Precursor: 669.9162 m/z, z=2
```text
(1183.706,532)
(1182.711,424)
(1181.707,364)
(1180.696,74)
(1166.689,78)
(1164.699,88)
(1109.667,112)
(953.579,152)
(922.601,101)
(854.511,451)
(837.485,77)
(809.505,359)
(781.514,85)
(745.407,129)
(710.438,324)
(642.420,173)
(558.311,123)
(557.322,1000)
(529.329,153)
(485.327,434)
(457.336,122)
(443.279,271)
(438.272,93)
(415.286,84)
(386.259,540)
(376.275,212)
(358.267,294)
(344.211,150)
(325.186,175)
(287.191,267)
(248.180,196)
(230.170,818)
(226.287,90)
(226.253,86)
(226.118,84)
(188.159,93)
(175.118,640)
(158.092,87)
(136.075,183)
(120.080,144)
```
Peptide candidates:
1. [TMT6plex]-GVVPAGVILER (prob. 0.99)
Modifications: a TMT 6/10/11-plex tag on the N-terminus
Chemical formula: C58[13C]4H108N15[15N]O16
Mass error: -4.1 ppm
Protein: Mediator of DNA damage checkpoint protein 1 (MDC1, Q14676)
Measured neutral mass: 1337.818 Da
Termini: one end was not made by the enzyme
Assignments:
```text
(1183.706,532) <n/a>
(1182.711,424) <n/a>
(1181.707,364) <n/a>
(1180.696,74) <n/a>
(1166.689,78) <n/a>
(1164.699,88) <n/a>
(1109.667,112) <n/a>
(953.579,152) <y9>
(922.601,101) <n/a>
(854.511,451) <y8>
(837.485,77) <y8-17>
(809.505,359) <b7>
(781.514,85) <a7>
(745.407,129) <n/a>
(710.438,324) <b6>
(642.420,173) <n/a>
(558.311,123) <n/a>
(557.322,1000) <n/a>
(529.329,153) <n/a>
(485.327,434) <b3>
(457.336,122) <a3>
(443.279,271) <n/a>
(438.272,93) <int PAGVI>
(415.286,84) <n/a>
(386.259,540) <b2>
(376.275,212) <n/a>
(358.267,294) <a2>
(344.211,150) <n/a>
(325.186,175) <int VPAG>
(287.191,267) <b1>
(248.180,196) <n/a>
(230.170,818) <whole tag>
(226.287,90) <n/a>
(226.253,86) <n/a>
(226.118,84) <int PAG>
(188.159,93) <n/a>
(175.118,640) <y1>
(158.092,87) <y1-17>
(136.075,183) <n/a>
(120.080,144) <n/a>
```

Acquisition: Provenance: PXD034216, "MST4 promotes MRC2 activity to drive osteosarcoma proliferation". The specimen is from Homo sapiens. Conditions of this sample: strain: SaOS-2; material: osteosarcoma cells; tmt mix: MST4 overexpression and empty vector control, three replicates each. The peptides come from proteins digested with trypsin. The mass spectrometer used was Orbitrap Fusion, with HCD as the fragmentation method.